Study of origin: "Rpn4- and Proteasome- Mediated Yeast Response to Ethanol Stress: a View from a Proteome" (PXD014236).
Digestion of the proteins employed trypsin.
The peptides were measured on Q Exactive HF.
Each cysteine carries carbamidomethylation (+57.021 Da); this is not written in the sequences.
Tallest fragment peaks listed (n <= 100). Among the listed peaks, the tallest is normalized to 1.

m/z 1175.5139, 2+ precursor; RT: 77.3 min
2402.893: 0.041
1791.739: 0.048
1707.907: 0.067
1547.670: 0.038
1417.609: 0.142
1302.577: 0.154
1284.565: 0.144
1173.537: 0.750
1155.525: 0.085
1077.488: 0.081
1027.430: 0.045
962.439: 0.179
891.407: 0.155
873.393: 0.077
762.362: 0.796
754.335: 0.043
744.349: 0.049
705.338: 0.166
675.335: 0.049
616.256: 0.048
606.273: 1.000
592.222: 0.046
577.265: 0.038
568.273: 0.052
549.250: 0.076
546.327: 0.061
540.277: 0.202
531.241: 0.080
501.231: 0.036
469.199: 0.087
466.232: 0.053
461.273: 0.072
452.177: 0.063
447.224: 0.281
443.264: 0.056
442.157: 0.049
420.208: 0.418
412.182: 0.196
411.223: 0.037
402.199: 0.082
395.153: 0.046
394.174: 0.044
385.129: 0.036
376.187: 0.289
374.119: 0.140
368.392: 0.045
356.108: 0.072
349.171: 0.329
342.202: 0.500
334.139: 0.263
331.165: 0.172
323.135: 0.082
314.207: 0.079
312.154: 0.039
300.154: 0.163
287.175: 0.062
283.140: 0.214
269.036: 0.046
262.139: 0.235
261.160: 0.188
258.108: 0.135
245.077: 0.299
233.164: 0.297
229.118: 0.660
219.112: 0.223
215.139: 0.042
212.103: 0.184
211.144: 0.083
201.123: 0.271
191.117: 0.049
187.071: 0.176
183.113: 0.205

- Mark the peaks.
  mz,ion
606.273,y6
762.362,y8
1173.537,y12
229.118,b2
342.202,b3
420.208,y4
349.171,y3
245.077,internal DE
233.164,internal LF-CO
376.187,internal DLF
447.224,internal DLFA
201.123,a2
334.139,internal FAD
262.139,y2
219.112,internal FA
283.140,internal PNA
412.182,internal EPNA
261.160,internal LF
212.103,internal PN
962.439,y10
187.071,internal AD
331.165,y3-H2O
705.338,y7
891.407,y9
1302.577,y13
1284.565,y13-H2O
1417.609,y14
374.119,internal DEE
258.108,internal AEG
1155.525,y12-H2O
402.199,y4-H2O
531.241,y5-H2O
314.207,a3
873.393,y9-H2O
549.250,y5
356.108,internal DEE-H2O
568.273,internal PNAEGV
744.349,y8-H2O
675.335,b6
191.117,internal FA-CO

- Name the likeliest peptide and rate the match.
  LDLFADEEDEPNAEGVGEASDK (prob. 99%)

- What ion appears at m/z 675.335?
  m/z 675.335 is b6: the first 6 residues (LDLFAD), charge 1+.